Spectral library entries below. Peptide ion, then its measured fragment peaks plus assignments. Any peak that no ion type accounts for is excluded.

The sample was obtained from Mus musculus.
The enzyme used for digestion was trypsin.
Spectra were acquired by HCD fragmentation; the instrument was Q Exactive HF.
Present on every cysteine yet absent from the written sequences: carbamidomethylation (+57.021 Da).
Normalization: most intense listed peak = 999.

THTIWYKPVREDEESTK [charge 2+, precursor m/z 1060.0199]
239.11 999 b2
322.15 289 b3-H2O
335.19 87 y3
340.16 615 b3
435.23 329 b4-H2O
453.24 144 b4
593.28 134 y5
621.31 76 b5-H2O
802.39 136 b6
1051.03 108 precursor-H2O++
1189.57 569 y10
1317.66 367 y11
1480.71 246 y12
1666.80 391 y13
Reliability: secure

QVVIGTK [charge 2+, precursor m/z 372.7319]
129.10 647 y1-H2O
130.09 476 y1-NH3
147.11 652 y1
185.16 233 int VI-CO
200.14 284 a2
210.12 427 b2-H2O
211.11 77 b2-NH3
213.16 84 int VI
228.13 65 b2
230.15 87 y2-H2O
248.16 242 y2
287.17 147 y3-H2O
305.18 999 y3
309.19 287 b3-H2O
363.73 281 precursor-H2O++
400.25 90 y4-H2O
418.26 548 y4
422.27 59 b4-H2O
479.30 138 b5-H2O
517.33 475 y5
616.39 54 y6
Reliability: secure

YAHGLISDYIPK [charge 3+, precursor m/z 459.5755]
129.10 173 y1-H2O
130.09 77 y1-NH3
136.08 604 imm. Y
147.11 200 y1
175.07 35 int SD-CO
195.09 121 int HG
203.07 62 int SD
209.10 67 int AH
226.15 143 y2-H2O
244.16 999 y2
251.10 68 int DY-CO
266.12 68 int AHG
279.10 28 int DY
308.17 65 int HGL
357.25 76 y3
366.13 145 int SDY
372.16 100 b3
379.21 51 int AHGL
429.19 196 b4
514.27 129 a5
520.31 61 y4
542.27 254 b5
635.34 40 y5
655.35 37 b6
722.37 87 y6
Reliability: secure

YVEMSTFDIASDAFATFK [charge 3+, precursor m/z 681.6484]
120.08 999 imm. F
129.10 222 y1-H2O
130.09 59 y1-NH3
136.08 730 imm. Y
147.11 184 y1
235.14 368 a2
263.14 173 b2
294.18 74 y2
392.18 87 b3
395.23 55 y3
466.26 54 y4
684.36 153 y6
799.40 83 y7
886.42 214 y8
957.46 177 y9
Reliability: secure